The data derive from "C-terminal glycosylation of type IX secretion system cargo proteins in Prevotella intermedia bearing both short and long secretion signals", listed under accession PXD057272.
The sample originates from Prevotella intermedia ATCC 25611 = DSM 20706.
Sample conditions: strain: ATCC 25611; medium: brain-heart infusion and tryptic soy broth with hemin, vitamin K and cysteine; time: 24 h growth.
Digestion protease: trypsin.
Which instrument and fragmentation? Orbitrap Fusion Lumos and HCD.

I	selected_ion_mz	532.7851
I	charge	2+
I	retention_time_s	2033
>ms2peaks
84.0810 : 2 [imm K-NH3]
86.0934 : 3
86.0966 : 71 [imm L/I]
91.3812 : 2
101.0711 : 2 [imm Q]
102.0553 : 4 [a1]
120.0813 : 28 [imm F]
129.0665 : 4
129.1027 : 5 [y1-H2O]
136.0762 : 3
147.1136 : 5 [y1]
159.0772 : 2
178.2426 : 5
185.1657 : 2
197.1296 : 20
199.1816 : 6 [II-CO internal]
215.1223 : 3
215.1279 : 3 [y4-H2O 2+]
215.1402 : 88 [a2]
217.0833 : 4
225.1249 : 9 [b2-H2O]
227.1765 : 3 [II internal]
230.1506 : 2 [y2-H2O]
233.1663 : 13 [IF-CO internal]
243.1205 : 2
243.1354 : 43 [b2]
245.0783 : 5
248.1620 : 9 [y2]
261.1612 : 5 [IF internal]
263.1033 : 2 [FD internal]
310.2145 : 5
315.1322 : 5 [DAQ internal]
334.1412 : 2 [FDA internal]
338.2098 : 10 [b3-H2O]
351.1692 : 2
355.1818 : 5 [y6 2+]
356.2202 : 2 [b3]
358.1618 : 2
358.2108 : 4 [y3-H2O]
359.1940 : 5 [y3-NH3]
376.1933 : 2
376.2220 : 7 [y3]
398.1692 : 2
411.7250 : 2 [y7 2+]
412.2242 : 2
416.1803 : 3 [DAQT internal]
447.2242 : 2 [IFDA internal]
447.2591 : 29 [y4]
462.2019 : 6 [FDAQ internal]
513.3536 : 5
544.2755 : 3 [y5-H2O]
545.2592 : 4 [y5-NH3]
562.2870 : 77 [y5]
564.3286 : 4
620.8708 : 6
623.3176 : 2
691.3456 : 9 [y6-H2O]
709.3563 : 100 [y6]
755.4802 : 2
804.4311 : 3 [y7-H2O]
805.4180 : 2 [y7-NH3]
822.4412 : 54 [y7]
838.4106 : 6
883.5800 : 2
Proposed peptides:
1. EIIFDAQTK | 0.99
Modifications: none | Molecular formula: C48H77N11O16 | Precursor error: +0.6 ppm | Share of listed intensity explained: 87% | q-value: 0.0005 | Precursor neutral mass: 1063.556 Da